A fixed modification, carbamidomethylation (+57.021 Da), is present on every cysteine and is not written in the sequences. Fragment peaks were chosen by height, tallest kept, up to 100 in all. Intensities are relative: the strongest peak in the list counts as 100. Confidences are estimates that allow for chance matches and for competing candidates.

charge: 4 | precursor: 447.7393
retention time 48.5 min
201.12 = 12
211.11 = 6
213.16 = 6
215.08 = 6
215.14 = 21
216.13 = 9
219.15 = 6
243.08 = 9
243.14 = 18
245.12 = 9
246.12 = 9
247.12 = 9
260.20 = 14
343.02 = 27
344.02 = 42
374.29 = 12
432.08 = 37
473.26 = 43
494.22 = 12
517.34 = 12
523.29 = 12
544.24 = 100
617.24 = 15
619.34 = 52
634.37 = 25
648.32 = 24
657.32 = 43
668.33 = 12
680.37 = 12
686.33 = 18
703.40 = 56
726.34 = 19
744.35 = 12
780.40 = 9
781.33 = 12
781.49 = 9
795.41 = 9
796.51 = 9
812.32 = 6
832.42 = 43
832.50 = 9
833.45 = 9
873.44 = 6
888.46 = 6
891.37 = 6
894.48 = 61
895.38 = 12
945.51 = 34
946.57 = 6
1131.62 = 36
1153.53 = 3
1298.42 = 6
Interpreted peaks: y4 517.34, y6 +GE 703.40, y8 +LE 945.51, y8++ 473.26, y10 +SV 1131.62, y12++ +DI 680.37, b5 544.24, b6 +I 657.32, b7 +S 744.35, b7-H2O 726.34, precursor++ 894.48
Matches: {"KNGEDISVLEGELKEK": "high, 90%"}
Mods: none
Monoisotopic mass: 1786.9313 Da
Explained intensity: 42%
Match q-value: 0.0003
Protein: Glutathione S-transferase omega (GSTO1, C1BFM5)
Taxon: Oncorhynchus mykiss
Measured neutral mass: 1786.928 Da

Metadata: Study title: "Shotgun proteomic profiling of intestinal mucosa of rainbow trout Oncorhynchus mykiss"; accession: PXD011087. Biological source: Oncorhynchus mykiss. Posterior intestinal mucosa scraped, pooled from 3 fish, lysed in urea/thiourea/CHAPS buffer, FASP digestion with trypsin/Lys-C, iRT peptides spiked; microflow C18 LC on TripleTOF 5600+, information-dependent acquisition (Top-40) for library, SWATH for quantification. Sample conditions: material: posterior intestinal mucosa; treatment: Yersinia ruckeri biotype 2 (A7959-11) bath exposure; time: 3 days post exposure; extract: FASP tryptic digest. Protease used: trypsin. Source instrument: TripleTOF 5600.